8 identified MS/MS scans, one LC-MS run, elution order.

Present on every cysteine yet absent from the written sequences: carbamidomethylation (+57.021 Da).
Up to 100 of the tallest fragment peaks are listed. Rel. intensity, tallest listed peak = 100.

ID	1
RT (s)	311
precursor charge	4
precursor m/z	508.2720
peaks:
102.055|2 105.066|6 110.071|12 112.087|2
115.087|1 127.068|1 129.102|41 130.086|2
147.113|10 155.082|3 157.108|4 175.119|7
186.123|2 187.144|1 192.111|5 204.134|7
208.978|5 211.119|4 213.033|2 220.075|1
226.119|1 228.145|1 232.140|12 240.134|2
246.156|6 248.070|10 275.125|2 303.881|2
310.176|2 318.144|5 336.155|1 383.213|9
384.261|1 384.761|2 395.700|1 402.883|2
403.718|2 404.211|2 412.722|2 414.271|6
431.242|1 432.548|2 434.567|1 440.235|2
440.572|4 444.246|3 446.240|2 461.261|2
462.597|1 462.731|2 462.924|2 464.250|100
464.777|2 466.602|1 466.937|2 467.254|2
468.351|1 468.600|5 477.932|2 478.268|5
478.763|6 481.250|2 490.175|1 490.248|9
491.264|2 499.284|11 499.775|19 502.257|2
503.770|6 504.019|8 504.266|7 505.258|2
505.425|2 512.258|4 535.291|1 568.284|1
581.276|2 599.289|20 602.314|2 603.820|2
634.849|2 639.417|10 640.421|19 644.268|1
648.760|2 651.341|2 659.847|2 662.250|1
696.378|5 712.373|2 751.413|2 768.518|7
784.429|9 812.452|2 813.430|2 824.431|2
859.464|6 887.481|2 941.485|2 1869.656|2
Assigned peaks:
175.119: y1+ +R
246.156: y2+ +A
383.213: y3+ +H
192.111: y3++
512.258: y4+ +E
599.289: y5+ +S
712.373: y6+ +L
941.485: y8+ +QT
535.291: y9++ +K
603.820: y10++ +H
402.883: y10+++
228.145: b2+ +AR
568.284: b5+ +PEN
696.378: b6+ +K
824.431: b7+ +Q
412.722: b7++
481.250: b8++ +H
659.847: b11++ +KQT
440.235: b11+++
477.932: b12+++ +L
157.108: y1-H2O+
581.276: y5-H2O+
462.731: y8-NH3++
211.119: b2-NH3+
403.718: b7-H2O++
404.211: b7-NH3++
651.341: b11-NH3++
503.770: prec-H2O++++
504.019: prec-NH3++++
102.055: immonium E
110.071: immonium H
112.087: immonium R-NH3
504.266: prec-NH3++++ 13C
Peptide candidates:
  ARPENKQHKQTLSEHAR - 99%
Monoisotopic mass: 2029.0566 Da; Cleavages seen: 12 of 16

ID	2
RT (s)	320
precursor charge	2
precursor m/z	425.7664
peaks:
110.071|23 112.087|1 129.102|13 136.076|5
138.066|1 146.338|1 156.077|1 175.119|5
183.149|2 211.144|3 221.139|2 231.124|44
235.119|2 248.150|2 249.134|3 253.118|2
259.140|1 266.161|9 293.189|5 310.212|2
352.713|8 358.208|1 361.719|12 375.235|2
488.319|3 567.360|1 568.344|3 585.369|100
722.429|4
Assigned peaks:
175.119: y1+ +R
375.235: y3+ +VT
488.319: y4+ +L
585.369: y5+ +P
293.189: y5++
722.429: y6+ +H
361.719: y6++
266.161: b2+ +KH
259.140: y2-NH3+
358.208: y3-NH3+
567.360: y5-H2O+
568.344: y5-NH3+
352.713: y6-H2O++
248.150: b2-H2O+
249.134: b2-NH3+
183.149: PL-CO internal
211.144: PL internal
235.119: HP internal
310.212: PLV internal
110.071: immonium H
112.087: immonium R-NH3
Peptide candidates:
  KHPLVTR - 99%
Monoisotopic mass: 849.5185 Da; Cleavages seen: 5 of 6

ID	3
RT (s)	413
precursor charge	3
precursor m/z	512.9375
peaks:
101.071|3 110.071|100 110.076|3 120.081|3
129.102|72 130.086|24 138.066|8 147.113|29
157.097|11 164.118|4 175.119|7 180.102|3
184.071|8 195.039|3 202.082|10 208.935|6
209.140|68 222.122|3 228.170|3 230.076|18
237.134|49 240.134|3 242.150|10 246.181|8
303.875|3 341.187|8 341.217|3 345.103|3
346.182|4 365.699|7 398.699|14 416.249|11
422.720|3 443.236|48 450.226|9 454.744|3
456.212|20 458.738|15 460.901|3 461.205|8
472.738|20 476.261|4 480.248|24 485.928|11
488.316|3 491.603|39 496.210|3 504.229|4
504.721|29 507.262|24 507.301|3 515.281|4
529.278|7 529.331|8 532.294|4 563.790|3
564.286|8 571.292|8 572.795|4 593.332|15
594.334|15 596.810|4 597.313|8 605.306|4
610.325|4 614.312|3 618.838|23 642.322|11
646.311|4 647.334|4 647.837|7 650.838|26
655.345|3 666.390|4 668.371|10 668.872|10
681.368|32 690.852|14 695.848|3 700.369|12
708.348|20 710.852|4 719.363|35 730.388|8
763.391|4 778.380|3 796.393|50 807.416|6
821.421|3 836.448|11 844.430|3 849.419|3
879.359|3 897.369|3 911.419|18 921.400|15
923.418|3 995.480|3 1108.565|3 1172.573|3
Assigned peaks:
147.113: y1+ +K
246.181: y2+ +V
480.248: y4+ +SM(+15.99)
593.332: y5+ +I
730.388: y6+ +H
365.699: y6++
844.430: y7+ +N
422.720: y7++
1172.573: y10+ +EAQ
650.838: y11++ +K
700.369: y12++ +V
237.134: b2+ +HV
807.416: b7+
472.738: b8++ +H
529.278: b9++ +I
572.795: b10++ +S
646.311: b11++ +M(+15.99)
695.848: b12++ +V
129.102: y1-H2O+
130.086: y1-NH3+
228.170: y2-H2O+
416.249: y4-CH4SO+
529.331: y5-CH4SO+
666.390: y6-CH4SO+
618.838: y11-CH4SO++
642.322: y11-NH3++
668.371: y12-CH4SO++
476.261: b4-H2O+
563.790: b10-H2O++
564.286: b10-NH3++
209.140: a2+
491.603: prec-CH4SO+++
507.262: prec-NH3+++
101.071: immonium Q
110.071: immonium H
668.872: y12-CH4SO++ 13C
Peptide candidates:
  HVKEAQNHISM(+15.99)VK - 99%
Monoisotopic mass: 1535.7878 Da; Cleavages seen: 10 of 12

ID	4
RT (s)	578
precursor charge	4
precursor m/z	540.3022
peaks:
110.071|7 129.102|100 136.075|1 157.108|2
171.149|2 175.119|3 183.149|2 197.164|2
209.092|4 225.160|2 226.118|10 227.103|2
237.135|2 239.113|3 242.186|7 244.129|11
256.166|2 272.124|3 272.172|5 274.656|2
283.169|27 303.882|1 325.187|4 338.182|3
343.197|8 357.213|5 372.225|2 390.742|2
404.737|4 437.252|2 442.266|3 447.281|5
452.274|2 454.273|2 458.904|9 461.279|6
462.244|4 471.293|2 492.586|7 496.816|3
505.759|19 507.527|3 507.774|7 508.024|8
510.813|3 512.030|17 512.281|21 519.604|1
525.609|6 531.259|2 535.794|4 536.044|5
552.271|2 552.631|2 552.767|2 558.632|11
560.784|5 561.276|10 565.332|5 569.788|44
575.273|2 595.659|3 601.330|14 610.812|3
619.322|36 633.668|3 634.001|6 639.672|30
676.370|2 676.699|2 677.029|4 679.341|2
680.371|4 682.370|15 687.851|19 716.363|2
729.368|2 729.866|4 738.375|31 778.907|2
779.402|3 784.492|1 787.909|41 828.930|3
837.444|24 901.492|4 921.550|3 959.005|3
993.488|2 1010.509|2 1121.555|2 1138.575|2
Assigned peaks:
175.119: y1+ +R
272.172: y2+ +P
565.332: y4+ +HR
283.169: y4++
462.244: y8++
1010.509: y9+ +S
505.759: y9++
1138.575: y10+ +Q
569.788: y10++
619.322: y11++ +V
687.851: y12++ +H
458.904: y12+++
738.375: y13++ +T
492.586: y13+++
787.909: y14++ +V
525.609: y14+++
837.444: y15++ +V
558.632: y15+++
901.492: y16++ +K
601.330: y16+++
959.005: y17++ +D
639.672: y17+++
682.370: y18+++ +K
512.030: y18++++
242.186: b2+ +IK
357.213: b3+ +D
784.492: b7+
921.550: b8+ +H
461.279: b8++
510.813: b9++ +V
157.108: y1-H2O+
274.656: y4-NH3++
993.488: y9-NH3+
560.784: y10-H2O++
561.276: y10-NH3++
610.812: y11-NH3++
679.341: y12-NH3++
729.368: y13-H2O++
729.866: y13-NH3++
778.907: y14-H2O++
779.402: y14-NH3++
828.930: y15-NH3++
225.160: b2-NH3+
452.274: b8-H2O++
535.794: prec-H2O++++
536.044: prec-NH3++++
237.135: HV internal
239.113: TH internal
244.129: KD internal
338.182: VTH internal
343.197: DKV internal
372.225: KDK internal
437.252: VVTH internal
442.266: DKVV internal
471.293: KDKV internal
110.071: immonium H
512.281: y18++++ 13C
Peptide candidates:
  IKDKVVTHVQSGTAEHRPR - 99%
Monoisotopic mass: 2157.1767 Da; Cleavages seen: 14 of 18

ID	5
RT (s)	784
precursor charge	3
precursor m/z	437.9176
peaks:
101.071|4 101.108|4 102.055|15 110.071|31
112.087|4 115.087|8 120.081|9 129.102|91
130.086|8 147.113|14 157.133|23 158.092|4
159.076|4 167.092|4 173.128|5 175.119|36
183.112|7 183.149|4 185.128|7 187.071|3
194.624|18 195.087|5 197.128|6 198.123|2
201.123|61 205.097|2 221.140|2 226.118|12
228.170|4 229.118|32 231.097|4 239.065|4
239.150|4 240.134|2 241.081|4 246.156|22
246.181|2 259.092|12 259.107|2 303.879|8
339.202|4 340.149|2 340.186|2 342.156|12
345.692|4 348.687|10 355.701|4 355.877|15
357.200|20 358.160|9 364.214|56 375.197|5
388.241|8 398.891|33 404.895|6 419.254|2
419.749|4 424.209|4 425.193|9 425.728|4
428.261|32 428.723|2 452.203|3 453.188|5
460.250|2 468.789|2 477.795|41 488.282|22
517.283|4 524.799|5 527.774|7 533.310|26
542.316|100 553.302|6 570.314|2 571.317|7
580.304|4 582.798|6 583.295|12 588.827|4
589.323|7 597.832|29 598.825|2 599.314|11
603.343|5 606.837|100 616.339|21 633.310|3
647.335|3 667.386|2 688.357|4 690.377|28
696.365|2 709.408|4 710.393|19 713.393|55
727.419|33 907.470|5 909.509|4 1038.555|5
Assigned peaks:
175.119: y1+ +R
388.241: y3+ +GR
194.624: y3++
517.283: y4+ +E
727.419: y6+ +PL
364.214: y6++
428.261: y7++ +K
477.795: y8++ +V
542.316: y9++ +E
606.837: y10++ +E
404.895: y10+++
229.118: b2+ +VE
358.160: b3+ +E
158.092: y1-NH3+
709.408: y6-H2O+
710.393: y6-NH3+
355.701: y6-NH3++
419.254: y7-H2O++
419.749: y7-NH3++
468.789: y8-H2O++
533.310: y9-H2O++
597.832: y10-H2O++
340.149: b3-H2O+
907.470: b8-NH3+
201.123: a2+
159.076: EG-CO internal
187.071: EG internal
228.170: VK internal
231.097: EE-CO internal
241.081: EE-H2O internal
259.092: EE internal
340.186: PLE internal
101.108: immonium K
102.055: immonium E
112.087: immonium R-NH3
Peptide candidates:
  VEEVKPLEGRR - 99%
Monoisotopic mass: 1310.7306 Da; Cleavages seen: 8 of 10
Probably mixed in: KQFGHPQIEAR (3+, m/z 437.57): y2+ 246.156, y3+ 375.197, y4+ 488.282, y5+ 616.339, y6+ 713.393

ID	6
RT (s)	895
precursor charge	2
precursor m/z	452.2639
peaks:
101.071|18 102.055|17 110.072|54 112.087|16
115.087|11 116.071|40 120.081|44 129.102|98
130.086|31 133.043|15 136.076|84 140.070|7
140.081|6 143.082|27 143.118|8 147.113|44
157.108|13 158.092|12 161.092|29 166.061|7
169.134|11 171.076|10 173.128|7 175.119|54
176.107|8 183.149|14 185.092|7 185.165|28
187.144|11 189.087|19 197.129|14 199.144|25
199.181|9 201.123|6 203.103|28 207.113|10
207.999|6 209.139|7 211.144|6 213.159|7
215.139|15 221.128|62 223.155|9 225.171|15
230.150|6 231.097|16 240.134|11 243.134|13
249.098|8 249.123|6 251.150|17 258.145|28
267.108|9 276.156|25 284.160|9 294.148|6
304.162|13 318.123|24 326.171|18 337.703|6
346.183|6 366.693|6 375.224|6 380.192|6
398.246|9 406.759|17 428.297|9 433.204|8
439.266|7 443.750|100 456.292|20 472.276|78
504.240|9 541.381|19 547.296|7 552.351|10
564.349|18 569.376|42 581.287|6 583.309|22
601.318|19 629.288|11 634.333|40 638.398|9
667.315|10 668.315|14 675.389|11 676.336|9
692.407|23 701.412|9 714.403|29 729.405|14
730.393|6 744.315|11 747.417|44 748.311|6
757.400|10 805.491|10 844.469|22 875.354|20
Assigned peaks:
175.119: y1+ +R
547.296: y4+ +VIC
634.333: y5+ +S
747.417: y6+ +I
456.292: b4+
569.376: b5+ +I
729.405: b6+ +C
157.108: y1-H2O+
158.092: y1-NH3+
318.123: y2-NH3+
730.393: y6-NH3+
439.266: b4-NH3+
552.351: b5-NH3+
428.297: a4+
541.381: a5+
701.412: a6+
443.750: prec-NH3++
112.087: immonium R-NH3
133.043: immonium C(cam)
Peptide candidates:
  RISVICR - 99%
Monoisotopic mass: 902.5120 Da; Cleavages seen: 6 of 6

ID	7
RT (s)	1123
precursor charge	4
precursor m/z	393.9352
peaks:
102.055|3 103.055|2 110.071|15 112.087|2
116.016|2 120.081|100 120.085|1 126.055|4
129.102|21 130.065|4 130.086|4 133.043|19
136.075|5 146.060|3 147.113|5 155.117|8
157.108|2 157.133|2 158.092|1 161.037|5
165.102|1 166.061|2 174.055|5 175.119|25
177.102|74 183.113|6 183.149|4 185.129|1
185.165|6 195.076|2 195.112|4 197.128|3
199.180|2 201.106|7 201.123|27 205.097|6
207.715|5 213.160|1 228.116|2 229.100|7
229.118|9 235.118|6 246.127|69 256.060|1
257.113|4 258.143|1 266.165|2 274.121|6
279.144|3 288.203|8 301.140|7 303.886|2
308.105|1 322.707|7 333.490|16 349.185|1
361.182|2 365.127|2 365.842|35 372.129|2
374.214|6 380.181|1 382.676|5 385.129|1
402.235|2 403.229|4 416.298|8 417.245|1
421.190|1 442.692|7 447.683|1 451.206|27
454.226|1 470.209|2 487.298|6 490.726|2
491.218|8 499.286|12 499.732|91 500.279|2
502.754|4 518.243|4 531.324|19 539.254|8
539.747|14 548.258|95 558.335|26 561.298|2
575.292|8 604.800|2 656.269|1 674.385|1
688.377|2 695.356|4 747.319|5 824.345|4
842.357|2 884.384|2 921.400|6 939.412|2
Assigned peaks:
175.119: y1+ +R
361.182: y3+ +GE
382.676: y6++ +CSR
451.206: y7++ +H
301.140: y7+++
499.732: y8++ +P
333.490: y8+++
548.258: y9++ +P
365.842: y9+++
604.800: y10++ +L
205.097: b2+ +GF
365.127: b3+ +C
157.108: y1-H2O+
158.092: y1-NH3+
747.319: y6-NH3+
884.384: y7-NH3+
442.692: y7-NH3++
490.726: y8-H2O++
491.218: y8-NH3++
539.254: y9-H2O++
539.747: y9-NH3++
177.102: a2+
195.112: PP internal
235.118: PH internal
246.127: CL-CO internal
274.121: CL internal
308.105: FC internal
385.129: HCS internal
421.190: FCL internal
518.243: FCLP internal
102.055: immonium E
110.071: immonium H
112.087: immonium R-NH3
120.081: immonium F
133.043: immonium C(cam)
Peptide candidates:
  GFCLPPHCSRGER - 99%
Monoisotopic mass: 1571.7086 Da; Cleavages seen: 8 of 12

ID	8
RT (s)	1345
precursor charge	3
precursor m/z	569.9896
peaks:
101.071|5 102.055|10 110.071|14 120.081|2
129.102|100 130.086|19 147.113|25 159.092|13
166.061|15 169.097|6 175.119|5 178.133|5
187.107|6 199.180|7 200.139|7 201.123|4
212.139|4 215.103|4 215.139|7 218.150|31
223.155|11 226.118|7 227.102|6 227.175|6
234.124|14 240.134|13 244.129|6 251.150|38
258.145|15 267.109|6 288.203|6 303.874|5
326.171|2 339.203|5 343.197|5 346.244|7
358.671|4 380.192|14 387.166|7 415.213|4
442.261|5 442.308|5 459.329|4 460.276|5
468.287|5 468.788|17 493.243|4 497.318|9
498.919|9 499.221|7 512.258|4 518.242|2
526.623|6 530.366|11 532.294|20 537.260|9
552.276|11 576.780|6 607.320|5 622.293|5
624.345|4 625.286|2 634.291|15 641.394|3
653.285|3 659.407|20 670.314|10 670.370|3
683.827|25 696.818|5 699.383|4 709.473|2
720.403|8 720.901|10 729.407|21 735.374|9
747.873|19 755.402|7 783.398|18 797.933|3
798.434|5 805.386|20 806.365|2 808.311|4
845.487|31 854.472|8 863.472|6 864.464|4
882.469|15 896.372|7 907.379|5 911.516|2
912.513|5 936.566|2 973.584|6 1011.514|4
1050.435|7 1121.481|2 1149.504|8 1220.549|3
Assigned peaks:
147.113: y1+ +K
218.150: y2+ +A
346.244: y3+ +K
459.329: y4+ +L
530.366: y5+ +A
659.407: y6+ +E
845.487: y7+ +W
973.584: y8+ +K
729.407: y12++
797.933: y13++ +H
532.294: y13+++
251.150: b2+ +LH
380.192: b3+ +E
607.320: b5+ +LN
735.374: b6+ +Q
863.472: b7+ +K
129.102: y1-H2O+
130.086: y1-NH3+
200.139: y2-H2O+
201.123: y2-NH3+
641.394: y6-H2O+
720.403: y12-H2O++
720.901: y12-NH3++
223.155: a2+
387.166: WEA internal
101.071: immonium Q
102.055: immonium E
110.071: immonium H
159.092: immonium W
798.434: y13++ 13C
Peptide candidates:
  LHELNQKWEALKAK - 99%
Monoisotopic mass: 1706.9468 Da; Cleavages seen: 12 of 13

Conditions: Organism of origin: Homo sapiens. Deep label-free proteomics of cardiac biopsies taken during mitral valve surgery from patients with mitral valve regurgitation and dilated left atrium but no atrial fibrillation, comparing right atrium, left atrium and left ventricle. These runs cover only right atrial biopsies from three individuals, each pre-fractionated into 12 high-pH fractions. Experimental condition: material: right atrium biopsy; clinical group: mitral valve regurgitation; fraction: 5. The peptides come from proteins digested with trypsin. Measured on Q Exactive (HCD).